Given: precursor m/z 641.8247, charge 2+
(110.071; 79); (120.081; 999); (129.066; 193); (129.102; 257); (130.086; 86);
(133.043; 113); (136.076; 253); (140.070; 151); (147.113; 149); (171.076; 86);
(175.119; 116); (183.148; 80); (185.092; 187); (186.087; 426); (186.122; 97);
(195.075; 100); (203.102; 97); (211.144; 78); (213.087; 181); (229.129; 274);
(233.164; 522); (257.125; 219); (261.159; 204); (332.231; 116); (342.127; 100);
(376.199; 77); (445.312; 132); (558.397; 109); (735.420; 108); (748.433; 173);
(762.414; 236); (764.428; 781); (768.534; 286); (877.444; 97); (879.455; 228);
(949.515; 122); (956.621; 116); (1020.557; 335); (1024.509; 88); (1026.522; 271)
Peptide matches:
#1 AGGAFDP[Oxidation]YTLVR, likely, 70%
Ion assignments:
175.119,y(1)
764.428,y(6)
879.455,y(7)
1026.522,y(8)
129.066,b(2)
186.087,b(3)
257.125,b(4)
229.129,a(4)
120.081,immonium F
136.076,immonium Y

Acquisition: The study covers Homo sapiens and Mus musculus. Conditions of this sample: strain: C57BL/6; material: cerebellum; genotype: wild type; extract: whole tissue lysate (8 M urea); method: Orbitrap Exploris 480. The digestion used trypsin. Fragmentation used: HCD.